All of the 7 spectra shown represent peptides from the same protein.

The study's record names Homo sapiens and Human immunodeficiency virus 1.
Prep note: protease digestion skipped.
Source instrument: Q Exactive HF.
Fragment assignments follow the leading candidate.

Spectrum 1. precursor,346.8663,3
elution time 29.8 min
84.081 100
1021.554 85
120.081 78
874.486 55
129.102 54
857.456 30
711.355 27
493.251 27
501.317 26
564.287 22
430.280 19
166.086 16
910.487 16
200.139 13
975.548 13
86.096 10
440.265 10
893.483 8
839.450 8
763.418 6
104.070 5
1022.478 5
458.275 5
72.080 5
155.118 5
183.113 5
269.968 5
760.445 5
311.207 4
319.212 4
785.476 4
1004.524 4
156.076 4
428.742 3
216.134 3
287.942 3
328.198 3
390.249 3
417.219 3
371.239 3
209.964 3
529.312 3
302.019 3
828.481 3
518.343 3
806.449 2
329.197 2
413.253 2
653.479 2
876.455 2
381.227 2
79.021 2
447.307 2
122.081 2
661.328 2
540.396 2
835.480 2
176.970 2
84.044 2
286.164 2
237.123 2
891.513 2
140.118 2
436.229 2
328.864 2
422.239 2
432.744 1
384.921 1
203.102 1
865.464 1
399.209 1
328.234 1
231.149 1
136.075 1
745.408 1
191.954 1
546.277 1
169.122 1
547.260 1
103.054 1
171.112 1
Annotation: 166.086: y1, 436.229: y3, 493.251: y4, 564.287: y5, 711.355: y6, 839.450: y7, 910.487: y8, 200.139: b2, 328.234: b3, 547.260: y5-NH3, 183.113: b2-NH3, 311.207: b3-NH3, 458.275: b4-NH3, 529.312: b5-NH3, 428.742: b8-NH3++, 399.209: internal AGRN, 84.081: Imm-K-NH3, 120.081: Imm-F
Leading candidate: KAKFAGRNF
P(correct): 0.99

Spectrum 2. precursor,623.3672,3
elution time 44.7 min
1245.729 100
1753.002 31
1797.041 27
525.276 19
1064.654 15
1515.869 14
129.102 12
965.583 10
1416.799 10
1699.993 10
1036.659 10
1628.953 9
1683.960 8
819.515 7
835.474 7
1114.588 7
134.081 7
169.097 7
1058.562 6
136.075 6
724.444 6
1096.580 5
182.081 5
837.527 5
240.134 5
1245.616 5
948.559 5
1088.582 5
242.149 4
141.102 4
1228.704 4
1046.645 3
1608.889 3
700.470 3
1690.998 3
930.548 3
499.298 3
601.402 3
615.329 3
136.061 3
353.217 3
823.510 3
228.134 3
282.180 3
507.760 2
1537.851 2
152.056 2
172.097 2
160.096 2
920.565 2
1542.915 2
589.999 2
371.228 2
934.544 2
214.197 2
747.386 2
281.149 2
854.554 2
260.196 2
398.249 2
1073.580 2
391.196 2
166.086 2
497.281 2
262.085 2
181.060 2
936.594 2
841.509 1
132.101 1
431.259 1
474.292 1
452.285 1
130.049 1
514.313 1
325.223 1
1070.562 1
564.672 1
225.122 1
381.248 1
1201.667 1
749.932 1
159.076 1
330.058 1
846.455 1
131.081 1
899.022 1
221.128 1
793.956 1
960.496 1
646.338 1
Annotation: 132.101: y1, 260.196: y2, 646.338: y5, 747.386: y6, 846.455: y7, 960.496: y8, 1073.580: y9, 1201.667: y10, 1416.799: y12, 1515.869: y13, 1628.953: y14, 1699.993: y15, 1797.041: y16, 899.022: y16++, 169.097: b2, 240.134: b3, 353.217: b4, 452.285: b5, 1608.889: b15, 371.228: y3-H2O, 749.932: y13-NH3++, 141.102: a2, 325.223: a4, 934.544: p++, 282.180: internal PAL, 381.248: internal PALV
Leading candidate: APALVSKKLNVTEQEKI
P(correct): 0.99

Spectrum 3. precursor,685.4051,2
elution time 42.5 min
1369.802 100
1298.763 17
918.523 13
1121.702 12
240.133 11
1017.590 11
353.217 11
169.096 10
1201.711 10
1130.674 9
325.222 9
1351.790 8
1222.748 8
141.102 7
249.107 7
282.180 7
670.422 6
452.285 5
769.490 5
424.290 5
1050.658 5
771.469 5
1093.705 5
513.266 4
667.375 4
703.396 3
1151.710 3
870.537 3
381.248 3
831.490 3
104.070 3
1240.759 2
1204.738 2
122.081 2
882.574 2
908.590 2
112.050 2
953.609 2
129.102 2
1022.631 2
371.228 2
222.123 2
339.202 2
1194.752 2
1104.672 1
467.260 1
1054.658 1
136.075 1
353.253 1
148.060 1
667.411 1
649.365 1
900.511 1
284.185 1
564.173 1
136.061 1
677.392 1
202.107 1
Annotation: 148.060: y1, 249.107: y2, 703.396: y6, 831.490: y7, 918.523: y8, 1017.590: y9, 1130.674: y10, 1201.711: y11, 1298.763: y12, 169.096: b2, 240.133: b3, 353.217: b4, 452.285: b5, 667.411: b7, 908.590: b9, 1022.631: b10, 1121.702: b11, 1222.748: b12, 900.511: y8-H2O, 222.123: b3-H2O, 1104.672: b11-NH3, 1204.738: b12-H2O, 141.102: a2, 325.222: a4, 424.290: a5, 1093.705: a11, 1194.752: a12, 1369.802: p, 282.180: internal PAL, 371.228: internal ALVS, 381.248: internal PALV
Leading candidate: APALVSKKLNVTE
P(correct): 0.99

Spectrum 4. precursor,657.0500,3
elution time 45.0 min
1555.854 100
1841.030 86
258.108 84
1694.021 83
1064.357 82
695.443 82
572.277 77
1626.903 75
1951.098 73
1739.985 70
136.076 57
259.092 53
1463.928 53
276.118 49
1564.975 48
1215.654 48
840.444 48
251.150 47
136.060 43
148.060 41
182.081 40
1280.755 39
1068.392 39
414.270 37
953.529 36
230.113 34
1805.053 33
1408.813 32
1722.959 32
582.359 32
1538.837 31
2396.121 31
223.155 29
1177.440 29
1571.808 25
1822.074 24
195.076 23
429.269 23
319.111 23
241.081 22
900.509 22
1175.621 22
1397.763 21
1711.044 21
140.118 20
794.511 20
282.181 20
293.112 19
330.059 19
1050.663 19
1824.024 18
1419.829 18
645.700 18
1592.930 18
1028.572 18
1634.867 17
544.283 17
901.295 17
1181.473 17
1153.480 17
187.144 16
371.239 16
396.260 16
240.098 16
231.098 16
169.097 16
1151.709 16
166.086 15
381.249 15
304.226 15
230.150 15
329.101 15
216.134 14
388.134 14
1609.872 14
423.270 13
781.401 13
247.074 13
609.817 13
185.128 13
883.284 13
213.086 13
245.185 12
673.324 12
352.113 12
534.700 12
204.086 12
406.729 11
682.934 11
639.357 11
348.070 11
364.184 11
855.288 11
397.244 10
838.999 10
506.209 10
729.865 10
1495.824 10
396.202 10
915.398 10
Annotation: 148.060: y1, 276.118: y2, 506.209: y4, 1175.621: y10, 1555.854: y14, 1626.903: y15, 1739.985: y16, 1841.030: y17, 230.150: b2, 414.270: b4, 582.359: b6, 695.443: b7, 794.511: b8, 682.934: b13++, 1463.928: b14, 1564.975: b15, 1694.021: b16, 1822.074: b17, 258.108: y2-H2O, 259.092: y2-NH3, 388.134: y3-NH3, 1538.837: y14-NH3, 1609.872: y15-NH3, 1722.959: y16-NH3, 396.260: b4-H2O, 397.244: b4-NH3, 838.999: b16-NH3++, 1805.053: b17-NH3, 169.097: internal AP, 185.128: internal IA, 213.086: internal TE-H2O, 216.134: internal SK, 231.098: internal TE, 282.181: internal IAP, 381.249: internal PALV
Leading candidate: KTIAPALVSKKLNVTEQE
P(correct): 0.99

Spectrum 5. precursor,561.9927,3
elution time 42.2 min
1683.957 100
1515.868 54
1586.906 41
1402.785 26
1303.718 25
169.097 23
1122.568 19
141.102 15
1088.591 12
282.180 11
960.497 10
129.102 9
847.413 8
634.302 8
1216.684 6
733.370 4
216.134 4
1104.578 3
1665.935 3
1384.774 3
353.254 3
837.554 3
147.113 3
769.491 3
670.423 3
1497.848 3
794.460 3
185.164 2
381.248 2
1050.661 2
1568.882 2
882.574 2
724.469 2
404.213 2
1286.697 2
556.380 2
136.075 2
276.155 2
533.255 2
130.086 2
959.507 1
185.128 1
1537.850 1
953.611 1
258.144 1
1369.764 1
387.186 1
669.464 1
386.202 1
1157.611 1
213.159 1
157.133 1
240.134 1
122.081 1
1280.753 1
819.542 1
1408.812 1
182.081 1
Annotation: 147.113: y1, 276.155: y2, 404.213: y3, 533.255: y4, 634.302: y5, 733.370: y6, 847.413: y7, 960.497: y8, 1088.591: y9, 1216.684: y10, 1303.718: y11, 1402.785: y12, 1515.868: y13, 1586.906: y14, 169.097: b2, 282.180: b3, 381.248: b4, 724.469: b7, 837.554: b8, 1050.661: b10, 1280.753: b12, 1408.812: b13, 1537.850: b14, 129.102: y1-H2O, 130.086: y1-NH3, 258.144: y2-H2O, 386.202: y3-H2O, 387.186: y3-NH3, 1286.697: y11-NH3, 1384.774: y12-H2O, 1497.848: y13-H2O, 1568.882: y14-H2O, 819.542: b8-H2O, 141.102: a2, 353.254: a4, 1683.957: p, 157.133: internal AL-CO, 185.128: internal AL, 185.164: internal LV-CO, 213.159: internal LV, 216.134: internal SK
Leading candidate: PALVSKKLNVTEQEK
P(correct): 0.99

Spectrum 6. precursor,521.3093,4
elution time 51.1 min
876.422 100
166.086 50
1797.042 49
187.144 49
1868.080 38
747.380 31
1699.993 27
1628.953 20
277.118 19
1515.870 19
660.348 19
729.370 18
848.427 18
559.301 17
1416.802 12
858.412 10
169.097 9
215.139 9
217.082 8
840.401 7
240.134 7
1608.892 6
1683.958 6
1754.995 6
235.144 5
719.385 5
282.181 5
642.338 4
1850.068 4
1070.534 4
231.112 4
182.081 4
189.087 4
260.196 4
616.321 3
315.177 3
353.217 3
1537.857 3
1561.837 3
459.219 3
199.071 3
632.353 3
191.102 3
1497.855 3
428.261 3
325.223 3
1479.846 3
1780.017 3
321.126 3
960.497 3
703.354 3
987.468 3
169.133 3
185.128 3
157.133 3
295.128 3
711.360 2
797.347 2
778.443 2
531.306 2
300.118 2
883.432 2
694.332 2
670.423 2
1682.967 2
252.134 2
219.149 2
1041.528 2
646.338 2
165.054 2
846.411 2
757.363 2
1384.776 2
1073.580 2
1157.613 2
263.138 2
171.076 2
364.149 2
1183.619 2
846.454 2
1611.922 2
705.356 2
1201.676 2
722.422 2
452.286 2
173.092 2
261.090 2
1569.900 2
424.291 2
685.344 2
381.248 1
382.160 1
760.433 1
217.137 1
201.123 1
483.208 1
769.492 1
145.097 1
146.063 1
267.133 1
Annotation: 260.196: y2, 646.338: y5, 747.380: y6, 846.454: y7, 960.497: y8, 1073.580: y9, 1201.676: y10, 1416.802: y12, 1515.870: y13, 1628.953: y14, 1699.993: y15, 1797.042: y16, 1868.080: y17, 215.139: b2, 729.370: y6-H2O, 1497.855: y13-H2O, 1611.922: y14-NH3, 1682.967: y15-NH3, 1780.017: y16-NH3, 1850.068: y17-H2O, 187.144: a2, 157.133: internal IA-CO, 169.097: internal AP, 185.128: internal IA, 201.123: internal VT, 240.134: internal APA, 282.181: internal IAP, 353.217: internal IAPA, 381.248: internal PALV
Leading candidate: TIAPALVSKKLNVTEQEKI
P(correct): 0.99

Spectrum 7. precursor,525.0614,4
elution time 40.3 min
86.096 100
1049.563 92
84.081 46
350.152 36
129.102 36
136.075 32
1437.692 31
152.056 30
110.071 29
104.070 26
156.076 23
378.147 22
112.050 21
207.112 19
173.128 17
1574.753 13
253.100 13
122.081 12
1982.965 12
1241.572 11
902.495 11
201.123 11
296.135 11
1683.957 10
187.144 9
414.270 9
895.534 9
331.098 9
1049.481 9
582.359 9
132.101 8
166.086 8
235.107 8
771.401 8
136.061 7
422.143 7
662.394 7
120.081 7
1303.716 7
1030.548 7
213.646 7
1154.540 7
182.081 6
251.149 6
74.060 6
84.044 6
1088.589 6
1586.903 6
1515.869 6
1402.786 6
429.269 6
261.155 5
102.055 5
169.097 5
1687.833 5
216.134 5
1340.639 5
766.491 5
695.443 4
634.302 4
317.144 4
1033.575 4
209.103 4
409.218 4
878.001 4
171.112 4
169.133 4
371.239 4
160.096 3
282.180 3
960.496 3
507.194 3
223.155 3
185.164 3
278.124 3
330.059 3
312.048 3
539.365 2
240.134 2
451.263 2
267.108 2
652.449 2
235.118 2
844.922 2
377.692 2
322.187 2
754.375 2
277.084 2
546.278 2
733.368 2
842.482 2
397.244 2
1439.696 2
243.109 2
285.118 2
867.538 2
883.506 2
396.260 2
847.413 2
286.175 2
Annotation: 74.060: y1++, 634.302: y5, 733.368: y6, 847.413: y7, 960.496: y8, 1088.589: y9, 1303.716: y11, 1402.786: y12, 1515.869: y13, 1586.903: y14, 1683.957: y15, 842.482: y15++, 878.001: y16++, 414.270: b4, 582.359: b6, 695.443: b7, 129.102: y1-H2O, 396.260: b4-H2O, 397.244: b4-NH3, 84.044: Imm-E-H2O, 84.081: Imm-K-NH3, 86.096: Imm-L/I, 102.055: Imm-E
Leading candidate: KTIAPALVSKKLNVTEQEK
P(correct): 0.99

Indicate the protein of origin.
Alpha-enolase (ENO1, P06733, Homo sapiens).

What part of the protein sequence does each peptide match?
KTIAPALVSKKLNVTEQE (71-88), KTIAPALVSKKLNVTEQEK (71-89), TIAPALVSKKLNVTEQEKI (72-90), APALVSKKLNVTE (74-86), APALVSKKLNVTEQEKI (74-90), PALVSKKLNVTEQEK (75-89), KAKFAGRNF (420-428).

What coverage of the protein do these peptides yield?
They account for 29 of the protein's 434 residues (7%).